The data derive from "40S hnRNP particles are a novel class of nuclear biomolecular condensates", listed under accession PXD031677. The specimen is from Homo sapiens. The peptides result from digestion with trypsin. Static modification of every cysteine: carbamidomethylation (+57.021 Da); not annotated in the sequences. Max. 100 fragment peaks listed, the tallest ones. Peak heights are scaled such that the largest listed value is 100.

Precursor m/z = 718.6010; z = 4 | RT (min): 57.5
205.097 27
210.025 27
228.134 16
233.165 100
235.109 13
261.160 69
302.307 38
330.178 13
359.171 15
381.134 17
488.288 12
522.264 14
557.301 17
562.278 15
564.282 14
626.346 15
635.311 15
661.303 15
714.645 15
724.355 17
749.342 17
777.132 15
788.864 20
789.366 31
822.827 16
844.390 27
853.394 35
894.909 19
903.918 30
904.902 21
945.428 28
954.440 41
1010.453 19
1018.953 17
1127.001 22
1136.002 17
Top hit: LFIGGLSFETTEESLRNYYEQW[+3.9949]GK
Probability correct: 35%
Could also be: nothing close
Peak annotations: 522.264: y4; 724.355: y11++; 788.864: y12++; 853.394: y13++; 903.918: y14++; 954.440: y15++; 1018.953: y16++; 1136.002: y18++; 261.160: b2; 488.288: b5; 844.390: y13-H2O++; 894.909: y14-H2O++; 945.428: y15-H2O++; 1010.453: y16-NH3++; 1127.001: y18-H2O++; 233.165: a2; 228.134: internal-IGG; 235.109: internal-SF; 789.366: y12++ iso1